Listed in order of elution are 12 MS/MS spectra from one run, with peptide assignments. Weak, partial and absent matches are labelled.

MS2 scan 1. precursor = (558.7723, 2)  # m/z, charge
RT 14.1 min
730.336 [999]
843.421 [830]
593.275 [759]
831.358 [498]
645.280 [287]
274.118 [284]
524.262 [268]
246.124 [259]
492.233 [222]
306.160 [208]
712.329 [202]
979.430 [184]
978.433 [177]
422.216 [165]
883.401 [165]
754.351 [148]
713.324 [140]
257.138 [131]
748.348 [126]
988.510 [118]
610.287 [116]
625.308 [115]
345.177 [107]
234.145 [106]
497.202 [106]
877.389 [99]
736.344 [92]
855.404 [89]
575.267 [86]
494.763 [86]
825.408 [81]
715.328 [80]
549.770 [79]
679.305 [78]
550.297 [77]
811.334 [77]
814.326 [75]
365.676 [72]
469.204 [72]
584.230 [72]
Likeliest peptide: SWLHTEESK (confident)
Formula: C49H73N13O17
Theoretical neutral mass: 1115.5247 Da
Peak assignments: 234.15: y2, 492.23: y4, 593.28: y5, 730.34: y6, 365.68: y6^2, 843.42: y7, 422.22: y7^2, 274.12: b2, 524.26: b4, 625.31: b5, 754.35: b6, 883.40: b7, 345.18: y3-H2O, 575.27: y5-H2O, 712.33: y6-H2O, 825.41: y7-H2O, 736.34: b6-H2O, 246.12: a2, 855.40: a7, 549.77: prec-H2O^2, 497.20: internal HTEE

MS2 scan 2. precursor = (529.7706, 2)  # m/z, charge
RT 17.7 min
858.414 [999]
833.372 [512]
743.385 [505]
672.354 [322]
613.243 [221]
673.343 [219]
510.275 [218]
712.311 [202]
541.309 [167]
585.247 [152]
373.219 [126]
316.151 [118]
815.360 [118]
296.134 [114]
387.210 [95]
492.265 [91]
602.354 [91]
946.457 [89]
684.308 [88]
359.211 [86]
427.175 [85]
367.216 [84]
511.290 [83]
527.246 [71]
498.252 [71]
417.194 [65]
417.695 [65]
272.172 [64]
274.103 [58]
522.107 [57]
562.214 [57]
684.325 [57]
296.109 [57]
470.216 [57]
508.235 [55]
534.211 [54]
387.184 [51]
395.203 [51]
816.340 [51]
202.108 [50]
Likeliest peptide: SLDAMSAHVK (fairly confident)
Formula: C44H75N13O15S
Theoretical neutral mass: 1057.5226 Da
Peak assignments: 541.31: y5, 672.35: y6, 743.39: y7, 858.41: y8, 316.15: b3, 387.18: b4, 296.13: internal SAH, 395.20: internal SAHV, 427.18: internal MSAH

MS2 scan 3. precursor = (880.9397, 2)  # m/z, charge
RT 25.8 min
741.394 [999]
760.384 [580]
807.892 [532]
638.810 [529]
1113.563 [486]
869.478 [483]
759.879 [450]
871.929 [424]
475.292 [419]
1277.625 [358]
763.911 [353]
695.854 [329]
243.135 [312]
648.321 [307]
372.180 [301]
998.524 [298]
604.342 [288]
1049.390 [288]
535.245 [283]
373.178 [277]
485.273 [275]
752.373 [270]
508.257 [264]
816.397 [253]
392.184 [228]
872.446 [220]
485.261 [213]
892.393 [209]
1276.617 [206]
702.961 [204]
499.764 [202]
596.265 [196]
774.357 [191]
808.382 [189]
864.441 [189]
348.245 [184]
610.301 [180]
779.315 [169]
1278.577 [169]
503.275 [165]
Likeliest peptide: IEELYDEKHEQLSK (confident)
Formula: C77H121N19O28
Theoretical neutral mass: 1759.8628 Da
Peak assignments: 475.29: y4, 604.34: y5, 741.39: y6, 869.48: y7, 998.52: y8, 499.76: y8^2, 1113.56: y9, 1276.62: y10, 638.81: y10^2, 759.88: y12^2, 243.14: b2, 372.18: b3, 485.26: b4, 648.32: b5, 892.39: b7, 807.89: b13^2, 871.93: prec-H2O^2, 392.18: internal LYD, 535.25: internal EELY, 760.38: y12^2 isotope

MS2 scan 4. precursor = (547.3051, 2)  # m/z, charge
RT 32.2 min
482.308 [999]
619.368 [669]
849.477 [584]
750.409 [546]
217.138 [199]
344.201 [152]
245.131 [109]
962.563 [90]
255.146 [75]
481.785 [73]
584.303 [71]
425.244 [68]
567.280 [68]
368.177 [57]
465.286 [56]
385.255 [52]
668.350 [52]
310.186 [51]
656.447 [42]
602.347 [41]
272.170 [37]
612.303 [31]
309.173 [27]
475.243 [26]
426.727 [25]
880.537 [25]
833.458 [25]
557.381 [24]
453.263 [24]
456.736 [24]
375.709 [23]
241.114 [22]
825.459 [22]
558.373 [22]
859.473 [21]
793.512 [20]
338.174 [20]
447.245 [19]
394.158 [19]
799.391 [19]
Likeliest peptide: MIVMHPLPR (confident)
Formula: C49H84N14O10S2
Theoretical neutral mass: 1092.5936 Da
Peak assignments: 272.17: y2, 385.26: y3, 482.31: y4, 619.37: y5, 310.19: y5^2, 750.41: y6, 375.71: y6^2, 849.48: y7, 425.24: y7^2, 962.56: y8, 481.79: y8^2, 245.13: b2, 344.20: b3, 475.24: b4, 612.30: b5, 255.15: y2-NH3, 465.29: y4-NH3, 602.35: y5-NH3, 217.14: a2, 447.25: a4, 584.30: a5, 368.18: internal VMH

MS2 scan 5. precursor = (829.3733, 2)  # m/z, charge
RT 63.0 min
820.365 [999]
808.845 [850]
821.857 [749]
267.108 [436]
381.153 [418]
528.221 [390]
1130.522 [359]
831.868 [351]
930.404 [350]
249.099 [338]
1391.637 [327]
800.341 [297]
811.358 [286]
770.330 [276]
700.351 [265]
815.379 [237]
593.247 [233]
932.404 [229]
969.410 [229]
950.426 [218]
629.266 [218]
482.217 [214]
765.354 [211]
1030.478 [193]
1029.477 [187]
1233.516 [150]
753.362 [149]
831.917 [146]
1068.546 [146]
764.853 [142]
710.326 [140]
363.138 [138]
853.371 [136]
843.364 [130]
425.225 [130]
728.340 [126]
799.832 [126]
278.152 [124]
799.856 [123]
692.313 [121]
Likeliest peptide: ANQQGQTSDVFNWY (fairly confident)
Formula: C73H100N20O25
Theoretical neutral mass: 1656.7168 Da
Peak assignments: 482.22: y3, 629.27: y4, 843.36: y6, 728.34: b7, 815.38: b8, 930.40: b9, 1029.48: b10, 710.33: b7-H2O, 700.35: a7, 820.37: prec-H2O^2, 1030.48: b10 isotope

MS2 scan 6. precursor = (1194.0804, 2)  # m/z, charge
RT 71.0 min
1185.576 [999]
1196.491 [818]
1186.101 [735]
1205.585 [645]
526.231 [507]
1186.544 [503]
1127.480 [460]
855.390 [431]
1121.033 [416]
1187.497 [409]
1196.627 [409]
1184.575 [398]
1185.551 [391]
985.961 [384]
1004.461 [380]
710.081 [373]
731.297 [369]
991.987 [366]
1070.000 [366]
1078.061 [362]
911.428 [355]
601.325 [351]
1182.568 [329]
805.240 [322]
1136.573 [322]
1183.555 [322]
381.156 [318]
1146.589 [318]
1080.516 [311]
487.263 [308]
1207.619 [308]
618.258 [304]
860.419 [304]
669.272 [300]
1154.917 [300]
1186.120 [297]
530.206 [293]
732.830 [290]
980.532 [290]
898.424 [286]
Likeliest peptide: FWAHEHFNLPESPDLVSFSK (tentative); alternatively KSASLNSPANSENRPTADELER with an M+1 precursor (doubtful)
More than one peptide fits the precursor and some of the fragments.
Peak assignments, taking the likeliest candidate: 1205.59: y11, 991.99: y17^2, 1182.57: b9, 1121.03: b19^2, 1185.55: prec-NH3^2

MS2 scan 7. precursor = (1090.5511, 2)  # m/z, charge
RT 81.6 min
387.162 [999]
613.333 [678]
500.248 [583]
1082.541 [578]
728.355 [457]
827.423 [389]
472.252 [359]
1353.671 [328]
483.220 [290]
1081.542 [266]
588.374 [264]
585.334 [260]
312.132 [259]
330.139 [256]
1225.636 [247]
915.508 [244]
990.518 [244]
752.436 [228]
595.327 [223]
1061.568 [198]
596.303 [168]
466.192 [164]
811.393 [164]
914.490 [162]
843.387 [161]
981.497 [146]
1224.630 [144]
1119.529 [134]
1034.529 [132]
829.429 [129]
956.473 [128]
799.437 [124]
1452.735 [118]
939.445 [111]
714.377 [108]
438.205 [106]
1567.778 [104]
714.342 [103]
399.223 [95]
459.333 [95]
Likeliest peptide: NSQGIIDVEYFYYEALKK (confident)
Formula: C102H150N22O31
Theoretical neutral mass: 2179.0837 Da
Protein match: LolA-like domain-containing protein (EDS130_LOCUS21644, A0A814RD74)
Peak assignments: 459.33: y4, 588.37: y5, 914.49: y7, 1061.57: y8, 1224.63: y9, 1353.67: y10, 1452.74: y11, 1567.78: y12, 330.14: b3, 387.16: b4, 500.25: b5, 613.33: b6, 728.36: b7, 827.42: b8, 956.47: b9, 1119.53: b10, 981.50: y16-NH3^2, 312.13: b3-H2O, 483.22: b5-NH3, 595.33: b6-H2O, 596.30: b6-NH3, 939.45: b9-NH3, 472.25: a5, 585.33: a6, 1081.54: prec-H2O^2, 399.22: internal GIID

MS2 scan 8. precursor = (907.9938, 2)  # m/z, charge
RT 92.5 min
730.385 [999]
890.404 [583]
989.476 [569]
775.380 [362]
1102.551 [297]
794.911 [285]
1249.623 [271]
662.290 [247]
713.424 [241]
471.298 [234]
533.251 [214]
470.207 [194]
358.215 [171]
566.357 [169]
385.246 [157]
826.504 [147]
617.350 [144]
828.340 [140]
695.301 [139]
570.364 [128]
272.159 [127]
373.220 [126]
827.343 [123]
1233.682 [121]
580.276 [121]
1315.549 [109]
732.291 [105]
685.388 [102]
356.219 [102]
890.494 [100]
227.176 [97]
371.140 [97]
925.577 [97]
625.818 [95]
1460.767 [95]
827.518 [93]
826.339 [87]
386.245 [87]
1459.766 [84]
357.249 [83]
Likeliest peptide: LLEPIFLVDIEC[Carbamidomethyl]PTR (confident)
Formula: C83H135N19O24S
Theoretical neutral mass: 1813.9648 Da
Peak assignments: 373.22: y3, 533.25: y4, 662.29: y5, 775.38: y6, 890.40: y7, 989.48: y8, 1102.55: y9, 1249.62: y10, 1459.77: y12, 730.39: y12^2, 794.91: y13^2, 227.18: b2, 356.22: b3, 566.36: b5, 713.42: b6, 826.50: b7, 925.58: b8, 358.22: internal PIF, 471.30: internal PIFL, 570.36: internal PIFLV, 685.39: internal PIFLVD, 1460.77: y12 isotope

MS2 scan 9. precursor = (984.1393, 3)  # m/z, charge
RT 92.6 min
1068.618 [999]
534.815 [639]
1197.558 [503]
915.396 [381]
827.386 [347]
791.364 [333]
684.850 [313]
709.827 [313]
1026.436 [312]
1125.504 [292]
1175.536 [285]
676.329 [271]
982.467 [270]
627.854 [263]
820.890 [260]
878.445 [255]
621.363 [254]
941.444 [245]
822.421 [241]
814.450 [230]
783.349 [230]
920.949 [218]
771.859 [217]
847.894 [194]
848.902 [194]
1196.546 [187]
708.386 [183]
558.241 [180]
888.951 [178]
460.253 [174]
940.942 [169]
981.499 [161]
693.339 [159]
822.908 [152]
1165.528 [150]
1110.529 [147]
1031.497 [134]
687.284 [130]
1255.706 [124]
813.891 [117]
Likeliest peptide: AEDEIEDIQQEIQVLSQC[Carbamidomethyl]NSPYITK (fairly confident)
Formula: C125H200N32O48S
Theoretical neutral mass: 2949.3913 Da
Peak assignments: 621.36: y5, 708.39: y6, 982.47: y8, 1110.53: y9, 1197.56: y10, 558.24: b5, 687.28: b6, 915.40: b8, 1026.44: b9-NH3
Another precursor seems to contribute: HWFENIYGQPLSIGIAVDQC[Carbamidomethyl]YDIGR (3+), giving 460.25: y4, 783.35: y6, 827.39: b6, 1125.50: y9, 1175.54: b9

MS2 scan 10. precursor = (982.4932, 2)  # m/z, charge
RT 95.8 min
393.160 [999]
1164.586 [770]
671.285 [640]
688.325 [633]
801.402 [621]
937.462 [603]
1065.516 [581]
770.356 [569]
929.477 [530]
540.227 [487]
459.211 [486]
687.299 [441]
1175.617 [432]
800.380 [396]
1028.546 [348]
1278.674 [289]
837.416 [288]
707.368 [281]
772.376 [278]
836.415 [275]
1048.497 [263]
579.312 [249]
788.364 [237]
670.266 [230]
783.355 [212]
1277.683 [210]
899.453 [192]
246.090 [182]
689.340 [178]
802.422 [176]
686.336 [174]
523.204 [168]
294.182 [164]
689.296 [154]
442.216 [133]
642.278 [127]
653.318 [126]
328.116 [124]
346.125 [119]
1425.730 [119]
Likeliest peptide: NMFFFLVQTEQGDIFK (confident)
Formula: C93H134N20O25S
Theoretical neutral mass: 1962.9550 Da
Peak assignments: 294.18: y2, 579.31: y5, 707.37: y6, 836.42: y7, 937.46: y8, 1065.52: y9, 1164.59: y10, 1277.68: y11, 246.09: b2, 393.16: b3, 540.23: b4, 687.30: b5, 800.38: b6, 899.45: b7, 1048.50: y9-NH3, 523.20: b4-NH3, 670.27: b5-NH3, 783.36: b6-NH3, 442.22: internal FFF, 837.42: y7 isotope

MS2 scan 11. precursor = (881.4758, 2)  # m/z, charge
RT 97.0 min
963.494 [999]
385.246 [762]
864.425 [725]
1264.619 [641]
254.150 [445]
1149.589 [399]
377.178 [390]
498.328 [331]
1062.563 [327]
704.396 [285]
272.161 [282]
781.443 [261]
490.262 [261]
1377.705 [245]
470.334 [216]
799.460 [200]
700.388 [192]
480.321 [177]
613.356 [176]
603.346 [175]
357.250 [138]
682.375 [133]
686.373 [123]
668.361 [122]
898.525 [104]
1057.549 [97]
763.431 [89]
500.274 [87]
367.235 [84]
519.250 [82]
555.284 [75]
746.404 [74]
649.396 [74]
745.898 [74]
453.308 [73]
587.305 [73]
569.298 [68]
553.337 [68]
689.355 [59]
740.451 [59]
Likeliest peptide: GTLLIDSVVC[Carbamidomethyl]TLLSDR (confident)
Formula: C75H132N20O26S
Theoretical neutral mass: 1760.9342 Da
Peak assignments: 377.18: y3, 490.26: y4, 603.35: y5, 704.40: y6, 864.43: y7, 963.49: y8, 1062.56: y9, 1149.59: y10, 1264.62: y11, 1377.71: y12, 689.36: y12^2, 745.90: y13^2, 272.16: b3, 385.25: b4, 498.33: b5, 613.36: b6, 700.39: b7, 799.46: b8, 898.53: b9, 254.15: b3-H2O, 367.24: b4-H2O, 480.32: b5-H2O, 682.38: b7-H2O, 781.44: b8-H2O, 357.25: a4, 470.33: a5, 746.40: y13^2 isotope

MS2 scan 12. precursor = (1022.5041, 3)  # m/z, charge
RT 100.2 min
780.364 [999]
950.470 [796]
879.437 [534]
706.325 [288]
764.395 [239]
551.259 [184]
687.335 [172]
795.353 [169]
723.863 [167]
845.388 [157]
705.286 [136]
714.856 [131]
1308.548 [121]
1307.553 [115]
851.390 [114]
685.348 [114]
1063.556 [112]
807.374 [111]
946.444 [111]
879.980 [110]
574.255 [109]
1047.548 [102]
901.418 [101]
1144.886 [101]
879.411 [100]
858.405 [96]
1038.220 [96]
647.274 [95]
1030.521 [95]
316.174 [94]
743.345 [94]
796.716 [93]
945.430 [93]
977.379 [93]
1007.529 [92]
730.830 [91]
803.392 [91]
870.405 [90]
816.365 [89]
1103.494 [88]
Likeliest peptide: MDVIDLEEDTIDAEVLNSLAVTQDNFR (fairly confident)
Formula: C130H209N33O50S
Theoretical neutral mass: 3064.4547 Da
Peak assignments: 551.26: y4, 780.36: y6, 879.44: y7, 950.47: y8, 1063.56: y9, 574.26: b5, 687.34: b6, 945.43: b8

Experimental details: Derived from Adineta vaga. For digestion, trypsin was used. The instrument was timsTOF Pro.